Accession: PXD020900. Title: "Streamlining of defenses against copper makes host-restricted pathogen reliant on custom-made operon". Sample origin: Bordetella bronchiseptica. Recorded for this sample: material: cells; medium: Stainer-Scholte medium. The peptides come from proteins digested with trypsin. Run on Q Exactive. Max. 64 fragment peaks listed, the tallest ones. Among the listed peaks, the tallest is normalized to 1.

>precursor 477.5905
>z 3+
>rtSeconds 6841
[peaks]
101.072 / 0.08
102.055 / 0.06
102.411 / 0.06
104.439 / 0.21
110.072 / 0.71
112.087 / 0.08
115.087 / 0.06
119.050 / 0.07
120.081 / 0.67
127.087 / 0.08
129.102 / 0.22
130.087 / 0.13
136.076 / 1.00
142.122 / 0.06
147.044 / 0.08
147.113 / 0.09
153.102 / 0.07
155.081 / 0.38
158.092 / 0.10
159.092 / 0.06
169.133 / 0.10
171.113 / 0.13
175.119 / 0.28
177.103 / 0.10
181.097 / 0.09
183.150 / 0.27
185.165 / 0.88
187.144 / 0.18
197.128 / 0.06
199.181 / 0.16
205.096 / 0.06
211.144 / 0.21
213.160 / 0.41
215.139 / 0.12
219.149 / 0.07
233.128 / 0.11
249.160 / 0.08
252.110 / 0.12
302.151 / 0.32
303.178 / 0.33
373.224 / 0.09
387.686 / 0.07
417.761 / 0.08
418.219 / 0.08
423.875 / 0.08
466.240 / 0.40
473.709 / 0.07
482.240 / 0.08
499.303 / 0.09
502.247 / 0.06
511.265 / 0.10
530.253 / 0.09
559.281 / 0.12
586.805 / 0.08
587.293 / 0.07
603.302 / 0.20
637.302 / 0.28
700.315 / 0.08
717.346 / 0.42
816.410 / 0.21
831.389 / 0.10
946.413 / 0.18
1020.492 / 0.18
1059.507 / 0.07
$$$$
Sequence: VLTPGFVNHYAGR, 99%
Mods: none
Chemical formula: C66H99N19O17
Error: +2.1 ppm
Intensity explained: 66%
Cleavages seen: 10 of 12
Labelled peaks:
- 175.119: y1
- 303.178: y3
- 466.240: y4
- 603.302: y5
- 302.151: y5^2
- 717.346: y6
- 816.410: y7
- 482.240: y8^2
- 1020.492: y9
- 559.281: y10^2
- 213.160: b2
- 158.092: y1-NH3
- 700.315: y6-NH3
- 502.247: y9-NH3^2
- 185.165: a2
- 127.087: int(PG-CO)
- 155.081: int(PG)
- 177.103: int(GF-CO)
- 187.144: int(LT-CO)
- 197.128: int(LT-H2O)
- 205.096: int(GF)
- 215.139: int(LT)
- 252.110: int(NH)
- 110.072: immonium H
- 112.087: immonium R-NH3
- 120.081: immonium F
- 136.076: immonium Y